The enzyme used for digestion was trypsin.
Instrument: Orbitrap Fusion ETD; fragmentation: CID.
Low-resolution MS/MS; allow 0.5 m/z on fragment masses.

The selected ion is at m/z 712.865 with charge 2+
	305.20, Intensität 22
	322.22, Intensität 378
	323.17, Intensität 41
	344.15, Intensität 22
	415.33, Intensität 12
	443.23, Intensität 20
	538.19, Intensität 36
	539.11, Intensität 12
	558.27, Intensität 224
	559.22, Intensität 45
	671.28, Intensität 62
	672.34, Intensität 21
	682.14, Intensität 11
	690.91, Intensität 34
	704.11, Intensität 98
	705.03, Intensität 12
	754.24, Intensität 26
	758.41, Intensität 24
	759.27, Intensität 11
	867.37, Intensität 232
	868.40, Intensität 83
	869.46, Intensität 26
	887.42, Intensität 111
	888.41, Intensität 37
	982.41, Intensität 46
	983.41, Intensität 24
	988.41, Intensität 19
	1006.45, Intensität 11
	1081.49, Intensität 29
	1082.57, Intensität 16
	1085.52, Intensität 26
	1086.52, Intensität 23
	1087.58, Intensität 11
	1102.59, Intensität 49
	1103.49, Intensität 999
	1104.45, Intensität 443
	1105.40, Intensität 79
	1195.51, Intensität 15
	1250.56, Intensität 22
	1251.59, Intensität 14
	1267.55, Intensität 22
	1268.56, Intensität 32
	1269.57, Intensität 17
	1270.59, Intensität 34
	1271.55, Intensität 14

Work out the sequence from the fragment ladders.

Precursor m/z = 712.865, charge = 2+, neutral mass = 1423.715 Da.

y series, reading in from the C-terminus, initial value water plus a proton (19.018):
y2 322.22: +303.20 = a gap that fits F + R, or M(+15.99) + R (order open)
y4 538.19: +215.97 = a gap that fits D + T, or E + S (order open)
y6 754.24: +216.05 = a gap that fits D + T, or E + S (order open)
y7 867.37: +113.13 = L/I
y8 982.41: +115.04 = D
y9 1081.49: +99.08 = V
Whole peptide (MH+) minus the last y ion: 343.23 = N with the terminal +229.16

The b-ion series, read from the N-terminus, with a start of 1.007 (one proton):
b1 344.15: +343.14 = N with the terminal +229.16
b2 443.23: +99.08 = V
b3 558.27: +115.04 = D
b4 671.28: +113.01 = L/I
b5 758.41: +87.13 = S
b6 887.42: +129.01 = E
b8 1103.49: +216.07 = a gap that fits D + T, or E + S (order open)
b9 1250.56: +147.07 = F
Remaining mass between the last b ion and MH+ - H2O: 156.15 = R

Reading, N- to C-terminus: (tmt)-NVDLSE<216.07>FR (unresolved stretches are given as masses). L stands for leucine or isoleucine, which have the same mass.

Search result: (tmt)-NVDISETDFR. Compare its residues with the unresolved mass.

The gap of 216.07 is TD, calculated 216.075.
Total: 1423.715 Da calculated, 1423.715 Da from the precursor.

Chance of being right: 0.99
Peaks accounted for: y2-NH3 = 305.20 | y2 = 322.22 | b1 = 344.15 | b2 = 443.23 | y4 = 538.19 | y4 13C = 539.11 | b3 = 558.27 | b3 13C = 559.22 | b4 = 671.28 | b4 13C = 672.34 | precursor-H2O 2+ = 704.11 | y6 = 754.24 | b5 = 758.41 | b5 13C = 759.27 | y7 = 867.37 | y7 13C = 868.40 | b6 = 887.42 | b6 13C = 888.41 | y8 = 982.41 | y8 13C = 983.41 | y9 = 1081.49 | y9 13C = 1082.57 | b8-H2O = 1085.52 | b8 = 1103.49 | b8 13C = 1104.45 | b9 = 1250.56 | b9 13C = 1251.59